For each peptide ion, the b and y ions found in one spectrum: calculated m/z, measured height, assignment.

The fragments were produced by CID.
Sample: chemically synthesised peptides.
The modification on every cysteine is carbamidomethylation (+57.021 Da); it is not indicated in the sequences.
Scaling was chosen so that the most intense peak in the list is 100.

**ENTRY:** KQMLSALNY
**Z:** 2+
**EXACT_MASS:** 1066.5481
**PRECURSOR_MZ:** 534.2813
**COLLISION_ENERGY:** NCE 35
idx  mz  Abund  label
1  182.081  32  y(1)
2  251.146  2  b(4)^2
3  257.161  3  b(2)
4  296.124  56  y(2)
5  386.723  19  b(7)^2
6  388.201  15  b(3)
7  409.208  14  y(3)
8  443.744  35  b(8)^2
9  480.245  20  y(4)
10  501.285  57  b(4)
11  567.277  34  y(5)
12  588.317  28  b(5)
13  659.354  35  b(6)
14  680.361  12  y(6)
15  772.439  100  b(7)
16  811.402  8  y(7)
17  886.482  76  b(8)

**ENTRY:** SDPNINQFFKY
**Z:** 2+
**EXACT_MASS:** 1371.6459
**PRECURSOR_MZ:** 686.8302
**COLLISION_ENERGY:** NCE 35
idx  mz  Abund  label
1  310.176  6  y(2)
2  423.711  2  y(6)^2
3  457.245  3  y(3)
4  527.246  10  b(5)
5  537.274  2  y(8)^2
6  585.801  100  y(9)^2
7  596.293  5  b(10)^2
8  604.313  4  y(4)
9  641.289  2  b(6)
10  643.314  1  y(10)^2
11  732.372  2  y(5)
12  769.348  3  b(7)
13  846.414  9  y(6)
14  916.416  3  b(8)
15  959.499  2  y(7)
16  1063.484  9  b(9)
17  1170.594  2  y(9)
18  1191.579  2  b(10)

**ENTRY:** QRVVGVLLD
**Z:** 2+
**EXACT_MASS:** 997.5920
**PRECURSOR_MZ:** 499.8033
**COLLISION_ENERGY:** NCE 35
idx  mz  Abund  label
1  242.156  1  b(4)^2
2  247.129  20  y(2)
3  285.167  2  b(2)
4  320.200  2  b(6)^2
5  360.213  33  y(3)
6  376.742  41  b(7)^2
7  384.235  12  b(3)
8  433.285  100  b(8)^2
9  435.774  5  y(8)^2
10  459.281  4  y(4)
11  483.304  16  b(4)
12  516.303  5  y(5)
13  540.325  3  b(5)
14  615.371  5  y(6)
15  639.394  63  b(6)
16  714.440  3  y(7)
17  752.478  72  b(7)
18  865.562  3  b(8)

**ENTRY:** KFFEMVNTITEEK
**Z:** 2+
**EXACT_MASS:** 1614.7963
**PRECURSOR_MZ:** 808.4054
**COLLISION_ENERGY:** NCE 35
idx  mz  Abund  label
1  276.155  13  y(2)
2  391.699  5  b(6)^2
3  405.198  11  y(3)
4  423.239  6  b(3)
5  499.244  4  b(8)^2
6  506.246  51  y(4)
7  552.282  13  b(4)
8  555.786  3  b(9)^2
9  597.290  4  y(10)^2
10  606.310  4  b(10)^2
11  619.330  13  y(5)
12  670.824  3  y(11)^2
13  683.322  16  b(5)
14  720.377  24  y(6)
15  735.353  4  b(12)^2
16  744.358  9  y(12)^2
17  782.391  37  b(6)
18  834.420  67  y(7)
19  896.433  10  b(7)
20  933.489  53  y(8)
21  997.481  9  b(8)
22  1064.529  59  y(9)
23  1110.565  72  b(9)
24  1193.572  52  y(10)
25  1211.613  13  b(10)
26  1340.640  100  y(11)
27  1469.698  22  b(12)
28  1487.709  70  y(12)

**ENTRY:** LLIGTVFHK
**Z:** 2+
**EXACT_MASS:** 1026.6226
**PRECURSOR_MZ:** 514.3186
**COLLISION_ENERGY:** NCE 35
idx  mz  Abund  label
1  227.175  36  b(2)
2  284.172  4  y(2)
3  340.259  5  b(3)
4  397.281  2  b(4)
5  401.235  72  y(7)^2
6  431.240  6  y(3)
7  457.777  18  y(8)^2
8  498.329  1  b(5)
9  530.309  6  y(4)
10  597.397  1  b(6)
11  631.356  10  y(5)
12  688.378  66  y(6)
13  801.462  100  y(7)
14  881.524  11  b(8)
15  914.546  2  y(8)

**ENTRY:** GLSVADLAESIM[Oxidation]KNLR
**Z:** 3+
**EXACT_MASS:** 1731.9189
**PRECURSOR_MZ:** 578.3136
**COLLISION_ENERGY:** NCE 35
idx  mz  Abund  label
1  171.113  2  b(2)
2  258.145  2  b(3)
3  339.192  9  y(5)^2
4  357.213  2  b(4)
5  395.734  1  y(6)^2
6  428.250  1  b(5)
7  439.250  7  y(7)^2
8  503.771  7  y(8)^2
9  530.341  1  y(4)
10  539.290  16  y(9)^2
11  543.277  2  b(6)
12  595.832  6  y(10)^2
13  653.345  15  y(11)^2
14  656.361  2  b(7)
15  688.864  100  y(12)^2
16  738.398  30  y(13)^2
17  781.914  93  y(14)^2
18  838.456  1  y(15)^2

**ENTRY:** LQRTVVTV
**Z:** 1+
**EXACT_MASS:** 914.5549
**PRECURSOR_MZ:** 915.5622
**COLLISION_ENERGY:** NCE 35
idx  mz  Abund  label
1  318.202  2  y(3)
2  398.251  66  b(3)
3  499.299  29  b(4)
4  518.318  10  y(5)
5  598.367  35  b(5)
6  674.420  53  y(6)
7  697.436  78  b(6)
8  798.483  100  b(7)
9  802.478  15  y(7)

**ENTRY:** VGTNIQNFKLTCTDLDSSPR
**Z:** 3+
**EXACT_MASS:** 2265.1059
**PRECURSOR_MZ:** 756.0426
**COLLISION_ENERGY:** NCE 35
idx  mz  Abund  label
1  258.145  1  b(3)
2  272.172  4  y(2)
3  337.677  3  y(6)^2
4  359.204  7  y(3)
5  372.188  6  b(4)
6  395.190  2  y(7)^2
7  445.714  3  y(8)^2
8  446.236  28  y(4)
9  485.272  18  b(5)
10  501.772  3  b(9)^2
11  525.730  8  y(9)^2
12  558.314  5  b(10)^2
13  561.263  27  y(5)
14  576.253  13  y(10)^2
15  608.838  12  b(11)^2
16  613.330  11  b(6)
17  632.796  7  y(11)^2
18  674.347  37  y(6)
19  688.853  14  b(12)^2
20  696.843  17  y(12)^2
21  727.373  31  b(7)
22  739.377  33  b(13)^2
23  770.377  22  y(13)^2
24  789.374  22  y(7)
25  796.891  16  b(14)^2
26  827.399  47  y(14)^2
27  853.433  8  b(15)^2
28  874.442  14  b(8)
29  890.421  35  y(8)
30  891.428  100  y(15)^2
31  910.946  22  b(16)^2
32  947.970  43  y(16)^2
33  954.462  9  b(17)^2
34  997.978  5  b(18)^2
35  1002.537  7  b(9)
36  1004.991  26  y(17)^2
37  1046.504  14  b(19)^2
38  1050.452  24  y(9)
39  1055.515  16  y(18)^2
40  1084.026  19  y(19)^2
41  1115.621  8  b(10)
42  1151.500  8  y(10)
43  1216.668  4  b(11)
44  1264.584  4  y(11)
45  1376.699  1  b(12)